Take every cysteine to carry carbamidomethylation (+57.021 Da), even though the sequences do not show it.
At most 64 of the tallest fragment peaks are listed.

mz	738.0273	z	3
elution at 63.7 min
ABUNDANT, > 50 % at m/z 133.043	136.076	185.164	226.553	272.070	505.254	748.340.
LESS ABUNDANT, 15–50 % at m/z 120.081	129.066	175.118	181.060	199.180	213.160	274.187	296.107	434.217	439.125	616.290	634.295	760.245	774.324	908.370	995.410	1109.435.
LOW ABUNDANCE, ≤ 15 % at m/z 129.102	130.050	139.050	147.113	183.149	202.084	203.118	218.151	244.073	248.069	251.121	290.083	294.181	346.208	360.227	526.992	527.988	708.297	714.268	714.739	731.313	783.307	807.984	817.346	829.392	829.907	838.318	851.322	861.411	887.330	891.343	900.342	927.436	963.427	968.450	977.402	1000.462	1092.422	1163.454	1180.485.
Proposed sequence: LVFMGDGRNNMANSLM[Oxidation]VGAAK
Estimated confidence: low
Lower-ranked matches: LVFMGDGRNNM[Oxidation]ANSLMVGAAK (low)
The doubt is over which residue is modified.
Protein's organism: Fervidobacterium pennivorans | Measured neutral mass: 2211.060 Da
Peak labels, taking the likeliest candidate: 120.08 = immonium F; 129.10 = y1-H2O; 147.11 = y1; 185.16 = a2; 213.16 = b2; 218.15 = y2; 346.21 = y4; 360.23 = b3; 861.41 = y17++; 1000.46 = y19++

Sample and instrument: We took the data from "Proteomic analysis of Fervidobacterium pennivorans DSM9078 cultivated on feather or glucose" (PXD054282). Species: Fervidobacterium pennivorans DSM 9078. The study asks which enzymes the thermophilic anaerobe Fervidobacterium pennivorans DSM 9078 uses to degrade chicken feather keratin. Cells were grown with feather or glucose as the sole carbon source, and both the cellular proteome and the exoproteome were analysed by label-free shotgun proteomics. Recorded for this sample: strain: DSM 9078; genome: CP003260. Protein digestion was performed with trypsin. Analysis was carried out on Orbitrap Exploris 480.